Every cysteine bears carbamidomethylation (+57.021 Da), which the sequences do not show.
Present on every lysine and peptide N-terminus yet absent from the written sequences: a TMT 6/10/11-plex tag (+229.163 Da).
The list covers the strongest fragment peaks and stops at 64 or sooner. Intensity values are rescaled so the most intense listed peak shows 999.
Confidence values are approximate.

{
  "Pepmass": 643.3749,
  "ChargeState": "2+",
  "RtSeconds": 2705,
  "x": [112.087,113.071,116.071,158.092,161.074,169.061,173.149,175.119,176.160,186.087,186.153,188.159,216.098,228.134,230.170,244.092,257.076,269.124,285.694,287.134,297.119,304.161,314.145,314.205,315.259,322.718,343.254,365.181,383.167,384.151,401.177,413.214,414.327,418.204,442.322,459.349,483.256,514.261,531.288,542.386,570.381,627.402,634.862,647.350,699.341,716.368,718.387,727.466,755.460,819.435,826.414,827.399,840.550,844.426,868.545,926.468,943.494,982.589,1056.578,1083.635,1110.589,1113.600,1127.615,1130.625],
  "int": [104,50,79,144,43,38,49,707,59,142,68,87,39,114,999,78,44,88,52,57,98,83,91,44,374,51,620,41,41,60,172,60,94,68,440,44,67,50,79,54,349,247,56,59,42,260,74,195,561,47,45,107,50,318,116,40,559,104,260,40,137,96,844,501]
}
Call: LVQGQLNER
Conf.: very high
Modifications: only the fixed ones | Explained intensity: 71% | Backbone bonds with an ion: 8 of 8 | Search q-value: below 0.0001 | Protein match: LD07988p (Dmel\CG8578, Q9VXN3) | Position in protein: 195-203 | Organism: Drosophila melanogaster | Precursor neutral mass: 1284.735 Da
Fragment annotation: immonium R-NH3 = 112.09; y1-NH3 = 158.09; y1 = 175.12; int QG = 186.09; int NE-CO = 216.10; int VQ = 228.13; cleaved tag = 230.17; int NE = 244.09; y2-NH3 = 287.13; y2 = 304.16; int QGQ = 314.15; a1 = 315.26; b1 = 343.25; y3-NH3 = 401.18; int VQGQ = 413.21; a2 = 414.33; y3 = 418.20; b2 = 442.32; y4-NH3 = 514.26; y4 = 531.29; a3 = 542.39; b3 = 570.38; b4 = 627.40; p-NH3^2 = 634.86; y6-NH3 = 699.34; y6 = 716.37; a5 = 727.47; b5 = 755.46; y7-H2O = 826.41; y7-NH3 = 827.40; a6 = 840.55; y7 = 844.43; b6 = 868.55; y8-NH3 = 926.47; y8 = 943.49; b7 = 982.59

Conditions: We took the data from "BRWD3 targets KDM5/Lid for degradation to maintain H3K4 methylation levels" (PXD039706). The analysed material came from Drosophila melanogaster. Peptides were generated by digestion with trypsin. Instrument = Orbitrap Fusion; fragmentation = HCD.